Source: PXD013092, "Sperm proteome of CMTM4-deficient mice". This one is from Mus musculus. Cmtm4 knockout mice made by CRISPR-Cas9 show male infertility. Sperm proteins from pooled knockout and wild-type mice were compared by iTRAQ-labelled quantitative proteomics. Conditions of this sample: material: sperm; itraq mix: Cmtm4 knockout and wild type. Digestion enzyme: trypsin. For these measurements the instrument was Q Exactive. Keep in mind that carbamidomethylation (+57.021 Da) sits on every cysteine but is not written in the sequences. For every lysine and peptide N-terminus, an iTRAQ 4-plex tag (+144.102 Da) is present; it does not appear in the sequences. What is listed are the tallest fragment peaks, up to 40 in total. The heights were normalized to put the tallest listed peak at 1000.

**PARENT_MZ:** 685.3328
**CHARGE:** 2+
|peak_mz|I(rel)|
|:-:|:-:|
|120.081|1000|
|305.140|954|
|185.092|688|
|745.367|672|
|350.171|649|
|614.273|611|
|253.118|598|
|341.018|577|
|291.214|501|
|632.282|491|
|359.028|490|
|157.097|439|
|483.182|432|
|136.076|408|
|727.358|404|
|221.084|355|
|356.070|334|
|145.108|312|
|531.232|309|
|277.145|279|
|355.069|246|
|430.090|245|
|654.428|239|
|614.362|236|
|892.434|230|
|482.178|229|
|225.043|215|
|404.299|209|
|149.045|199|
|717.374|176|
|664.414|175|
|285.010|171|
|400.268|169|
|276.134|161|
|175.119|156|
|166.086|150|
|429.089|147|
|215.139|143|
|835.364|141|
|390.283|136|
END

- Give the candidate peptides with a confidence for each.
  CPETLFQPSF
Assignment confidence: high, 99%

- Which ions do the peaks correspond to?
  166.086 → y1
253.118 → y2
350.171 → y3
305.140 → b1
531.232 → b3
632.282 → b4
745.367 → b5
892.434 → b6
614.273 → b4-H2O
727.358 → b5-H2O
277.145 → a1
717.374 → a5
157.097 → int PS-CO
185.092 → int PS
215.139 → int TL
276.134 → int FQ
120.081 → F immonium
145.108 → whole tag

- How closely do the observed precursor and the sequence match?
  With a calculated m/z of 685.3326, the error comes to +0.3 ppm.

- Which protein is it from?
  Actin, alpha skeletal muscle (Acta1, P68134), residues 259 to 268; it is shared, with other genes numbering 4.

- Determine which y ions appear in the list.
  y1, y2 and y3.

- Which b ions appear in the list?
  b1, b3, b4, b5 and b6.